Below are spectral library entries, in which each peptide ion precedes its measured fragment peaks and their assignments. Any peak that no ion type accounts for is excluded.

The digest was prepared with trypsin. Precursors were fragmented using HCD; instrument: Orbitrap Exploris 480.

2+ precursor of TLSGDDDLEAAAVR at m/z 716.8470
175.121  39 y1+
187.143  100 a2+
215.139  31 b2+
242.149  23 internal AAV
345.223  32 y3+
487.298  14 y5+
616.339  19 y6+
729.427  14 y7+
844.443  11 y8+
959.471  15 y9+
1131.526  19 y11+
1218.555  63 y12+
Match probability: 99%

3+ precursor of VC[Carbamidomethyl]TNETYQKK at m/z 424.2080
129.102  100 y1-H2O+
130.086  19 y1-NH3+
133.043  14 imm C(cam)
136.076  20 imm Y
147.112  28 y1+
232.113  3 a2+
260.106  5 b2+
275.207  9 y2+
345.140  3 internal TNE
385.254  3 y3-H2O+
403.266  3 y3+
506.257  5 y8++
566.323  7 y4+
577.269  3 y9-H2O++
577.766  4 y9-NH3++
586.267  6 y9++
667.373  10 y5+
796.408  6 y6+
893.442  3 y7-NH3+
910.454  9 y7+
Match probability: 99%

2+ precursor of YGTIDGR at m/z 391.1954
112.086  5 imm R-NH3
136.075  100 imm Y
158.092  9 y1-NH3+
175.119  41 y1+
187.144  14 internal TI-CO
193.097  68 a2+
197.128  10 internal TI-H2O
215.139  6 internal TI
221.092  14 b2+
232.140  50 y2+
304.128  4 b3-H2O+
322.139  5 b3+
330.140  8 y3-NH3+
347.166  46 y3+
460.250  21 y4+
561.296  25 y5+
Match probability: 95%

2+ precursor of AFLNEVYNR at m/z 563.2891
112.086  3 imm R-NH3
120.080  100 imm F
136.075  29 imm Y
158.092  4 y1-NH3+
175.118  22 y1+
191.117  75 a2+
200.138  6 internal LN-CO
219.111  49 b2+
228.133  10 internal LN
233.164  10 internal FL-CO
244.092  8 internal NE
261.159  3 internal FL
272.135  6 y2-NH3+
289.162  7 y2+
332.195  4 b3+
343.159  5 internal NEV
357.172  5 internal LNE
435.196  6 y3-NH3+
452.222  26 y3+
534.259  3 y4-NH3+
551.291  28 y4+
662.324  5 y5-H2O+
680.331  25 y5+
777.349  9 y6-NH3+
794.374  64 y6+
890.430  8 y7-NH3+
907.457  45 y7+
Match probability: 99%

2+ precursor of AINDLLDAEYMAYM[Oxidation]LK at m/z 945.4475
129.101  66 y1-H2O+
130.085  25 y1-NH3+
136.075  100 imm Y
147.112  51 y1+
157.132  79 a2+
185.127  68 b2+
342.202  18 internal DLL
343.157  60 internal IND
414.195  78 b4+
456.239  19 internal INDL
499.286  17 a5+
527.278  21 b5+
570.289  31 y4+
641.325  29 y5+
772.367  24 y6+
871.429  22 y7-CH4SO+
935.437  28 y7+
936.459  24 precursor-H2O++
1135.512  23 y9+
1250.538  46 y10+
1363.628  25 y11+
Match probability: 90%